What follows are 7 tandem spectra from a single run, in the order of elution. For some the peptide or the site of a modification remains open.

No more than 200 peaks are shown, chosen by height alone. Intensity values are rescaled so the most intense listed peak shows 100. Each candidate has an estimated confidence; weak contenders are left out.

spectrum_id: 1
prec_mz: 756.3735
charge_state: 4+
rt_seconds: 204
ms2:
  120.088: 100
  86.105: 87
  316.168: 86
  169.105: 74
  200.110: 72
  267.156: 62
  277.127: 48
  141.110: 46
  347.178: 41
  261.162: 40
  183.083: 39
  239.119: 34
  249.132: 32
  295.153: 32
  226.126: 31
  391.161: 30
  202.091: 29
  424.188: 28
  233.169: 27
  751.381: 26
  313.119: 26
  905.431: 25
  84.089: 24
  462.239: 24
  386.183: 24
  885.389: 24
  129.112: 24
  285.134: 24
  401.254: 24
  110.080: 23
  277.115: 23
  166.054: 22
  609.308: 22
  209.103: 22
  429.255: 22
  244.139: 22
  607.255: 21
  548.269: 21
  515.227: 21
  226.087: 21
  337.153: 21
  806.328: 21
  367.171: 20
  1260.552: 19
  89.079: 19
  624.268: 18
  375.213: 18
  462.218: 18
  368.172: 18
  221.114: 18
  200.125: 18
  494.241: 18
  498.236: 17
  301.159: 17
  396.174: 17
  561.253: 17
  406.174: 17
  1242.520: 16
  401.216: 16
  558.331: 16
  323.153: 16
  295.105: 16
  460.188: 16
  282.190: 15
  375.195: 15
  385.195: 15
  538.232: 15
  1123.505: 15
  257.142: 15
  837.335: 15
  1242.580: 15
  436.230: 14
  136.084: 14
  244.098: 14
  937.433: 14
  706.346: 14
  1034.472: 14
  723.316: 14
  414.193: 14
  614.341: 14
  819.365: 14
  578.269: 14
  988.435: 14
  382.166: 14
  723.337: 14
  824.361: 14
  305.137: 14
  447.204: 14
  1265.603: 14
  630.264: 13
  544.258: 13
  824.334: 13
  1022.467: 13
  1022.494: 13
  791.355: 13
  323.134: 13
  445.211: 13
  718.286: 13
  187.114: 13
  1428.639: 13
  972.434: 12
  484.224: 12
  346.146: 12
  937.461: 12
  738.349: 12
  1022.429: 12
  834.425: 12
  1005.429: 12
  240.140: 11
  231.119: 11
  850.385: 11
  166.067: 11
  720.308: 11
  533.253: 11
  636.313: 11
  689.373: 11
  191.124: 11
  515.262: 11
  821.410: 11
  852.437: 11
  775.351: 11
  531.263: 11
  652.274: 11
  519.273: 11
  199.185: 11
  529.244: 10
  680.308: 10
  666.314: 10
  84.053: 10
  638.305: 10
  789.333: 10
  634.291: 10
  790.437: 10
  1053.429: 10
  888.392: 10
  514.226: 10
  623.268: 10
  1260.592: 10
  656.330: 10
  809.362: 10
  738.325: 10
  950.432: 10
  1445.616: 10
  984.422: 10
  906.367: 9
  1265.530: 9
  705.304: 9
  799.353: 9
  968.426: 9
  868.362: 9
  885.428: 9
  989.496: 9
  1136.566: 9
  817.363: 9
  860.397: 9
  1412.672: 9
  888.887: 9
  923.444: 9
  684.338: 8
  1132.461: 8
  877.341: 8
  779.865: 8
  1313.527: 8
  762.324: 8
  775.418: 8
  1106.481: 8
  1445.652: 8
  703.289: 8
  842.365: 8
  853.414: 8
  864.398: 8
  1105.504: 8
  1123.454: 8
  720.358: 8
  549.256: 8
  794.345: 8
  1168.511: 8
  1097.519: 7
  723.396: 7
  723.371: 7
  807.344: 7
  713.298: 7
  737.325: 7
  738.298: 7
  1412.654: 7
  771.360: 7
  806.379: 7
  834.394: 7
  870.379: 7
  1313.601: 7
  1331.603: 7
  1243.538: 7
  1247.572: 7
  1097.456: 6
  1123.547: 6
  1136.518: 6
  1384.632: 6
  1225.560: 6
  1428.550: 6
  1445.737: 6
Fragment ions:
y2 +NK: 261.162
y3 +N: 375.195
y4 +S: 462.239
y5 +F: 609.308
y6 +E: 738.349
y7 +F: 885.389
y8 +H: 1022.467
y9 +T: 1123.505
y10 +H: 1260.552
y11 +A: 1331.603
y11 2+: 666.314
y12 +N: 1445.652
y12 2+: 723.337
y13 2+ +I: 779.865
y14 2+ +F: 853.414
y16 2+ +PA: 937.433
b2 +AQ: 200.110
b3 +F: 347.178
b4 +F: 494.241
b5 +E: 623.268
b6 +N: 737.325
b7 +S: 824.361
b8 +V: 923.444
y2-NH3: 244.139
y4-NH3: 445.211
y6-H2O: 720.358
y7-NH3: 868.362
y8-NH3: 1005.429
y9-H2O: 1105.504
y9-NH3: 1106.481
y10-H2O: 1242.580
y11-H2O: 1313.601
y12-NH3: 1428.639
y13-NH3 2+: 771.360
b2-NH3: 183.083
b6-NH3: 720.308
b7-H2O: 806.328
b7-NH3: 807.344
b8-H2O: 905.431
b8-NH3: 906.367
int. PAF: 316.168
int. THF-H2O: 368.172
int. THF: 386.183
int. FEN: 391.161
int. FFE-H2O: 406.174
int. FFE: 424.188
int. LPAF: 429.255
int. INAH: 436.230
int. AHTH: 447.204
int. THFE: 515.227
int. FFEN: 538.232
int. HFEF: 561.253
Candidate sequences:
  AQFFENSVLLPAFINAHTHFEFSNNK	0.99
Modified residues: none
Monoisotopic mass: 3021.4773 Da
Share of listed intensity explained: 30%
From protein: Adenosine deaminase (HP_0267, O25046)
Neutral mass: 3021.465 Da
Order not shown by the fragments: A1-Q2, P11-A12, N25-K26

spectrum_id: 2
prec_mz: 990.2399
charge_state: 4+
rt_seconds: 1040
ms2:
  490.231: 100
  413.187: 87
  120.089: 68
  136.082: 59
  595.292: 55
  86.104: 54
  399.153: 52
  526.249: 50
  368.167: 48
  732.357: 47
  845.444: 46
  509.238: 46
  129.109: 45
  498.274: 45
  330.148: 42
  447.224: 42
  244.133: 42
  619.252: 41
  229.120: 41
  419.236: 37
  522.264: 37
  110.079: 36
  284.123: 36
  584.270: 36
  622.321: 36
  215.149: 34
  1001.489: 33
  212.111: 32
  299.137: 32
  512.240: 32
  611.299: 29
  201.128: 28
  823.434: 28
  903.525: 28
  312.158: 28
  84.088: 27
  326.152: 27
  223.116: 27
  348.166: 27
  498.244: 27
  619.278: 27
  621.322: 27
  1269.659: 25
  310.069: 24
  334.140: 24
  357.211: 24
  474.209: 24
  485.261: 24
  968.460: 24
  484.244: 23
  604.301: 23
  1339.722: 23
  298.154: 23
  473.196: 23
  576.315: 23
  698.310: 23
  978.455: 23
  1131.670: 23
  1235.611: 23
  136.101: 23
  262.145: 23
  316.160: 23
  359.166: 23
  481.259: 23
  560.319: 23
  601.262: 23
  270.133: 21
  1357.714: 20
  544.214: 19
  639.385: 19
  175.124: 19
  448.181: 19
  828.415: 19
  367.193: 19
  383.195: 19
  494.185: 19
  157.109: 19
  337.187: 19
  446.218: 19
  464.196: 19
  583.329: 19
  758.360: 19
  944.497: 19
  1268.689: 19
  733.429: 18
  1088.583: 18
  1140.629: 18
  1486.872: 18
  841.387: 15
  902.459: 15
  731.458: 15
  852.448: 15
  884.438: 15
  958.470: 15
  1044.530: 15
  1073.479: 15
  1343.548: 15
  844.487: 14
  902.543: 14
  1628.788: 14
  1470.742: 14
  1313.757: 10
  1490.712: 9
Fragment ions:
y2 +DK: 262.145
y4 +NN: 490.231
y5 +E: 619.278
y6 +L: 732.357
y7 +L: 845.444
y8 +V: 944.497
y9 +G: 1001.489
y10 +S: 1088.583
y11 +F: 1235.611
y26 3+: 958.470
b3 +SPN: 299.137
b4 +N: 413.187
b5 +I: 526.249
b8 +IPS: 823.434
b14: 1470.742
y2-H2O: 244.133
y3-NH3: 359.166
y4-NH3: 473.196
y5-H2O: 601.262
y7-NH3: 828.415
b5-NH3: 509.238
b6-H2O: 621.322
b6-NH3: 622.321
b9-H2O: 968.460
a5: 498.274
int. PNN: 326.152
int. SGVL: 357.211
int. PVAD: 383.195
int. PSYV: 447.224
int. PSYVI: 560.319
int. PVADLD: 611.299
Candidate sequences:
  SPNNIIPSYVITNGYKPVADLDSYTFSGVLLENNDK	0.90
Modified residues: none
Monoisotopic mass: 3956.9684 Da
Share of listed intensity explained: 36%
From protein: Membrane protein insertase YidC (yidC, A0A7K1NZM4)
Neutral mass: 3956.930 Da
Order not shown by the fragments: S1-N3, I6-S8, Y9-V10, I11-G14, Y15-T25, D35-K36

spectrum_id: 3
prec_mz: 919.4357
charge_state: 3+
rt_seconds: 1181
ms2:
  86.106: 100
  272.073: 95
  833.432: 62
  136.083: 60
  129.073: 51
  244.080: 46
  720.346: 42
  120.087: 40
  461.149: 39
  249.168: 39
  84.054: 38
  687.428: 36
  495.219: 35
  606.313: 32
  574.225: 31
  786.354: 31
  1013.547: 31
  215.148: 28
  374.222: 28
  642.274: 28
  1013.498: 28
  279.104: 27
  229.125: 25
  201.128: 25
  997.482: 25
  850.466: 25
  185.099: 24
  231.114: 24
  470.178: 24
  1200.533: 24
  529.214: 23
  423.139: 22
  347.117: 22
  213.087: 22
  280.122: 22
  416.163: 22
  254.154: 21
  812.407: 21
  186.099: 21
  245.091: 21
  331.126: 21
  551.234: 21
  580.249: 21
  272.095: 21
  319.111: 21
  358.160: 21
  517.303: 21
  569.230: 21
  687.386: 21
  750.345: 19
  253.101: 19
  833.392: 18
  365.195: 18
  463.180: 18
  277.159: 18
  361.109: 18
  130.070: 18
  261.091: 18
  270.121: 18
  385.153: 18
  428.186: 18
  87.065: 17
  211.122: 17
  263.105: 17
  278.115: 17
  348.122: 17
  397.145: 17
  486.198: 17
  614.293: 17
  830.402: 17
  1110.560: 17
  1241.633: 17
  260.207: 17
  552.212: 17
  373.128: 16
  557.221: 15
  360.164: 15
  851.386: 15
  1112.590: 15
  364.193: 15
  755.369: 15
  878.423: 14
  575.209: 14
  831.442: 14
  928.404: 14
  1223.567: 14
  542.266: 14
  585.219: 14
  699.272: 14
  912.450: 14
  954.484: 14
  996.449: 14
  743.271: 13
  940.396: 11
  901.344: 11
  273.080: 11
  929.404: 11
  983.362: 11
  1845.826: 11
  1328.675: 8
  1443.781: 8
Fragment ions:
y4: 517.303
y6 +GI: 687.428
y7 +Y: 850.466
y8 +Y: 1013.547
y9 +V: 1112.590
y10 +E: 1241.633
b4: 495.219
b5 +F: 642.274
b6 +I: 755.369
b7 +G: 812.407
b10 +QME: 1200.533
y7-NH3: 833.432
a5: 614.293
Candidate sequences:
  IEHDFIGQMEISDEVYYGIQTLR	0.90
Modified residues: none
Monoisotopic mass: 2755.3163 Da
Share of listed intensity explained: 15%
From protein: Aspartate ammonia-lyase (aspA, P56149)
Neutral mass: 2755.285 Da
Order not shown by the fragments: I1-D4, Q8-E10, I11-D13, G18-I19, Q20-R23

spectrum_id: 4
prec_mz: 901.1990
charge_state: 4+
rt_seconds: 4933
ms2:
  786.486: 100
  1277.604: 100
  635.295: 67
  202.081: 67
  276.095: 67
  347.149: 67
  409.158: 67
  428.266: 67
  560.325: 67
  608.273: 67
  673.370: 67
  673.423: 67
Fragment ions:
y6: 560.325
y7 +I: 673.423
y8 +L: 786.486
b12: 1277.604
int. GGFM[Oxidation]: 409.158
int. PQNSHA: 635.295
Candidate sequences:
  NMPQNSHAIGNIIGGFM[Oxidation]QANYNILSNLIVGAGTR	0.55
  NM[Oxidation]PQNSHAIGNIIGGFMQANYNILSNLIVGAGTR	0.05
These differ only in where the modification sits.
Neutral mass: 3600.767 Da

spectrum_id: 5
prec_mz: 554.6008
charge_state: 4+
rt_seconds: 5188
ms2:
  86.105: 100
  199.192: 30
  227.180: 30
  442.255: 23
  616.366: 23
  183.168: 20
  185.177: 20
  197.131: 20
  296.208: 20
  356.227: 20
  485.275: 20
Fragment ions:
y5: 616.366
b2 +II: 227.180
b3 +E: 356.227
y4-H2O: 485.275
Candidate sequences:
  IIEVLQISPIVPVVVIENIK	0.60
Neutral mass: 2214.374 Da

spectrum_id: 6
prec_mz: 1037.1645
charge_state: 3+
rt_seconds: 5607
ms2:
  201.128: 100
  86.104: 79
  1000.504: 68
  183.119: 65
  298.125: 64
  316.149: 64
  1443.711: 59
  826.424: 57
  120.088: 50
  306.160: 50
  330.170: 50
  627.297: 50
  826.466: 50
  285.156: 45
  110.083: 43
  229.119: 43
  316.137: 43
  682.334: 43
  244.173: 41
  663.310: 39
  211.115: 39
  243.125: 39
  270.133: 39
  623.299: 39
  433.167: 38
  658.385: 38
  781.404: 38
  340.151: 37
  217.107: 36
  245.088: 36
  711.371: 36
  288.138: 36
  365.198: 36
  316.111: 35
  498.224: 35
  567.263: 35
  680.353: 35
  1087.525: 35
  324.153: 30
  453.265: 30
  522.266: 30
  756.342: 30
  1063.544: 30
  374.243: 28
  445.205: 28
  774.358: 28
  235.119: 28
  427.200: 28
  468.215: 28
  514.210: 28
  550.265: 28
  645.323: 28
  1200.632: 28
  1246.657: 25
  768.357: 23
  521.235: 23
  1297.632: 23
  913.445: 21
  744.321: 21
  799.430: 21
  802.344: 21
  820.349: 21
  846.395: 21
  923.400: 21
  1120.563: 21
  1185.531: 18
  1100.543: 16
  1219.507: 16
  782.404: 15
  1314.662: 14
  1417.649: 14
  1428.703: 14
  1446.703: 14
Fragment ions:
y3 +NLK: 374.243
y5 +HF: 658.385
y6 2+ +A: 365.198
y7 +P: 826.466
y8 +S: 913.445
y9 +S: 1000.504
y10 +S: 1087.525
y11 +L: 1200.632
y12 +N: 1314.662
y13 +E: 1443.711
b2 +EV: 229.119
b7: 820.349
y12-NH3: 1297.632
b2-H2O: 211.115
b4-H2O: 445.205
b7-H2O: 802.344
a2: 201.128
int. DEA: 316.111
int. SLD: 316.149
int. PAHFN: 567.263
int. PAHFNL: 680.353
Candidate sequences:
  EVFSLDEAIEWFSLENLSSSPAHFNLK	0.90
Modified residues: none
Monoisotopic mass: 3108.5080 Da
Share of listed intensity explained: 32%
From protein: GlutamylGlutaminyl-tRNA synthetase (gltX2, O25360)
Neutral mass: 3108.472 Da
Order not shown by the fragments: E1-V2, F3-E7, A8-L14, H23-F24, N25-K27

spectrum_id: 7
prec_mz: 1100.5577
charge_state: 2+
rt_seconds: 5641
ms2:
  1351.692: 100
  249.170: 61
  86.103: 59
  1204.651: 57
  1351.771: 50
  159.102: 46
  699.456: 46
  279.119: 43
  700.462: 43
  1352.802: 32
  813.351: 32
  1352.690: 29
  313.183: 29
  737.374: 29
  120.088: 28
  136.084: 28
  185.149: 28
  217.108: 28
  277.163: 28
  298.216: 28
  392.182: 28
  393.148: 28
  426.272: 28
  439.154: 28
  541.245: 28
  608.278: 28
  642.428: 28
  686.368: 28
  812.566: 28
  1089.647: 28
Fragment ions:
y6: 642.428
y7 +G: 699.456
y8 +L: 812.566
y10 +NY: 1089.647
y11 +D: 1204.651
y12 +F: 1351.771
b3 +ALI: 298.216
int. IYD: 392.182
int. DNY: 393.148
y7 isotope: 700.462
Candidate sequences:
  ALIYDSWFDNYLGALALVR	0.90
Modified residues: none
Monoisotopic mass: 2199.1364 Da
Share of listed intensity explained: 33%
From protein: Elongation factor 4 (lepA, O25122)
Neutral mass: 2199.101 Da
Order not shown by the fragments: A1-I3, Y4-W7, N10-Y11, A14-R19

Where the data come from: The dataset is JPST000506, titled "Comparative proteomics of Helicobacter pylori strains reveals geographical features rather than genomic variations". The sample: organism: Helicobacter pylori. Protease: trypsin.